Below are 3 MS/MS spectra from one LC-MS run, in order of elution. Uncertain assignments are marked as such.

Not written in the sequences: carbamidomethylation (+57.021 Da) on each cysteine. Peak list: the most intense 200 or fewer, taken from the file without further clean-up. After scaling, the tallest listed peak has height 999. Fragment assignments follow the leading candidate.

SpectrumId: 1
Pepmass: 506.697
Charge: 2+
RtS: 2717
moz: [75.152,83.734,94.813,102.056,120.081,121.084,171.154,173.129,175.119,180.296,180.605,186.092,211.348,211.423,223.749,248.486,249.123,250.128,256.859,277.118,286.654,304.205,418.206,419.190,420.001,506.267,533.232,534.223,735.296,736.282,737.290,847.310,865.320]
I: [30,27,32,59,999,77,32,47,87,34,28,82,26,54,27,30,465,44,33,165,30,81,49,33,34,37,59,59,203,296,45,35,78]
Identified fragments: 175.119 is y1, 419.190 is y3, 534.223 is y4, 736.282 is y6, 865.320 is y7, 277.118 is b2, 847.310 is y7-H2O, 249.123 is a2, 102.056 is imm(E), 120.081 is imm(F), 121.084 is imm(F) M+1, 250.128 is a2 M+1, 737.290 is y6 M+1
Top candidate: FESDDN[+0.9840]ER - 0.60

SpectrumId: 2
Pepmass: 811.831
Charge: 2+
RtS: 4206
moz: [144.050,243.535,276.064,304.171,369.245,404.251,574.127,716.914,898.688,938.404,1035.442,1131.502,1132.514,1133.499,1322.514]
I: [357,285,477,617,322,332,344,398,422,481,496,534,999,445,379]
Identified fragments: 938.404 is y9, 1035.442 is y10, 1132.514 is y11, 276.064 is b2
Top candidate: DCTNPPPSN[+0.9840]GGAFCK - 0.75

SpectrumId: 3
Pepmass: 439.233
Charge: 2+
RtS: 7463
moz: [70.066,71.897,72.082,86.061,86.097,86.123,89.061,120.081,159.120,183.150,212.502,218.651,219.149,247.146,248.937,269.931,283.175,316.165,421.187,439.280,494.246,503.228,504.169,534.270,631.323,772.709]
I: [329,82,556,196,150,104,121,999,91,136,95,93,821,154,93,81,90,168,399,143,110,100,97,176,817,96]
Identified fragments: 421.187 is y4, 534.270 is y5, 631.323 is y6, 316.165 is y6²⁺, 247.146 is b2, 219.149 is a2, 70.066 is imm(P), 72.082 is imm(V), 86.097 is imm(L/I), 120.081 is imm(F)
Top candidate: VFPLCGGK - 0.60

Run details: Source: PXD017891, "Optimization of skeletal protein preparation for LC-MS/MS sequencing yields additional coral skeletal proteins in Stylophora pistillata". Biological source: Stylophora pistillata. Experimental condition: material: skeleton organic matrix; extract: water-insoluble organic matrix (ISOM). Proteolysis: trypsin. The instrument in this experiment was Orbitrap Fusion Lumos.